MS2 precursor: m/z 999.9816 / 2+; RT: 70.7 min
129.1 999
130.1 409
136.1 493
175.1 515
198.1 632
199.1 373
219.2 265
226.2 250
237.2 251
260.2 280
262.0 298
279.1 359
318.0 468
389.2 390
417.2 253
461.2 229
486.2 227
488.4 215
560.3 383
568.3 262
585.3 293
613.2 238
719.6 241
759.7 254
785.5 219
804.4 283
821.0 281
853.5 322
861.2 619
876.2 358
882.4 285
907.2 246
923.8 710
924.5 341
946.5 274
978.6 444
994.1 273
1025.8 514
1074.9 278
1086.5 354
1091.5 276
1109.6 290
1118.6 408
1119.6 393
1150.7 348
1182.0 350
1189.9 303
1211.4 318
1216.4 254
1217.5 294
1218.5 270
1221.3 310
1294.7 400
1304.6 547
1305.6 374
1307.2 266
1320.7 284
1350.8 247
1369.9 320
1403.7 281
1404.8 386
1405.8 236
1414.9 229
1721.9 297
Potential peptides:
1. MM(+15.99)PGYVSVLESNLTAQDK, probability 75%
2. M(+15.99)MPGYVSVLESNLTAQDK, probability 25%
Positional isomers that this scan does not fully resolve.
Observed mass: 1997.949 Da
Fragment ions (top candidate):
m/z 262.0: y2
m/z 461.2: y4
m/z 876.2: y8
m/z 1118.6: y10
m/z 560.3: y10^2
m/z 1217.5: y11
m/z 1304.6: y12
m/z 1403.7: y13
m/z 861.2: y16^2
m/z 279.1: b2
m/z 129.1: y1-H2O
m/z 568.3: a5
m/z 136.1: imm Y
m/z 1218.5: y11 iso1
m/z 1305.6: y12 iso1

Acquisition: The protease used was trypsin. How were the spectra acquired? On Orbitrap Fusion, using HCD. Fragment m/z values are accurate only to about 0.5.